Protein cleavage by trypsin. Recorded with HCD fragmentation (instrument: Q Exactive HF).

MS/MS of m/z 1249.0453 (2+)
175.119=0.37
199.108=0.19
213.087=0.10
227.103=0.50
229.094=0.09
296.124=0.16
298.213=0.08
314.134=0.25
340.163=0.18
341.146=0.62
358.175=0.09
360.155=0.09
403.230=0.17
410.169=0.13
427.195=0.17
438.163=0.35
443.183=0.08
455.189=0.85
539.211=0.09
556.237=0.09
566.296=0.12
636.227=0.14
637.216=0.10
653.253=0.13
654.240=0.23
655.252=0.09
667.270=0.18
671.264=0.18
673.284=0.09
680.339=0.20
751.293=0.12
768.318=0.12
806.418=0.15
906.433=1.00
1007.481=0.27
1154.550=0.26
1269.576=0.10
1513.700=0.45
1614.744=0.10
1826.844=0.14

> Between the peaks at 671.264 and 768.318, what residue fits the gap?
They sit 97.054 apart, and that matches proline (P) (residue mass 97.053).

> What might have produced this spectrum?
  DTPENNPDTPFDFTPENYK[Succinyl]R 98%

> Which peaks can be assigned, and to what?
175.119	y1
199.108	internal TP
213.087	internal PD
227.103	internal PE
229.094	internal NN
296.124	b3-H2O
314.134	b3
341.146	internal PEN
360.155	internal PFD
403.230	y2
410.169	internal FDF
443.183	b4
455.189	internal PENN
539.211	b5-H2O
566.296	y3
653.253	b6-H2O
654.240	b6-NH3
667.270	internal PENNPD
671.264	b6
673.284	internal PDTPFD
680.339	y4
751.293	b7-NH3
768.318	b7
906.433	y6
1007.481	y7
1154.550	y8
1269.576	y9
1513.700	y11
1614.744	y12

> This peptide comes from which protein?
NADH dehydrogenase [ubiquinone] flavoprotein 2, mitochondrial (Ndufv2, Q9D6J6), residues 42 to 61.